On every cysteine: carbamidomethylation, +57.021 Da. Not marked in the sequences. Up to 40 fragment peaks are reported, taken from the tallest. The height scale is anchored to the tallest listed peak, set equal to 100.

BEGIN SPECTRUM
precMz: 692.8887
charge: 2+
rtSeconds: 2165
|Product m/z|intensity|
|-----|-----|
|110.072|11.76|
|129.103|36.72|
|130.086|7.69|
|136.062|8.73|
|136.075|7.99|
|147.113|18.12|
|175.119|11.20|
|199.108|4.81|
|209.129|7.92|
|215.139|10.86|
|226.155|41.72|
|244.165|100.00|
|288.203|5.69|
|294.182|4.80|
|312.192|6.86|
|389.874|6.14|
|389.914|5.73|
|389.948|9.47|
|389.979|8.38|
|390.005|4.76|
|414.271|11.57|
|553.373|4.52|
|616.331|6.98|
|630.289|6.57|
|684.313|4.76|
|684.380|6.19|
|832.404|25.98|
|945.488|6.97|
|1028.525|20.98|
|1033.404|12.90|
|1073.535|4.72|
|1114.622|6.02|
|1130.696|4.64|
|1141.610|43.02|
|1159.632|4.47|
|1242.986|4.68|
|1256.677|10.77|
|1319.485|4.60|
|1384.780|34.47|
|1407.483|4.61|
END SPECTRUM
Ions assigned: y1 147.113, y2 244.165, y4 414.271, y6 616.331, y8 832.404, y9 945.488, y12 1256.677, b2 226.155, b5 553.373, b10 1028.525, b11 1141.610, y1-H2O 129.103, y1-NH3 130.086, b2-NH3 209.129, b6-NH3++ 312.192, prec-NH3++ 684.380, int(PT) 199.108, int(TI) 215.139
Candidate peptides:
- KPTILSESN[+0.9840]GIPK (confidence 95%)
PTMs: deamidation on N9
Elemental formula: C61H105N15O21
Matched intensity: 68%
Cleavages seen: 9 of 12
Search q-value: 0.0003
Protein: HmuY protein (FUT82_15525, A0AAE6M7Y0)
Residues: 254-266
Observed mass: 1383.763 Da
Residues the ladder does not order: T3-I4, S6-E7, S8-N9

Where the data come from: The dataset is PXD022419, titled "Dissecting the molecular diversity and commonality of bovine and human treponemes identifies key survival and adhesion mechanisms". Sample details: organism: Treponema phagedenis; material: cell pellet. Digest: trypsin. Measurements were performed with Q Exactive as the instrument.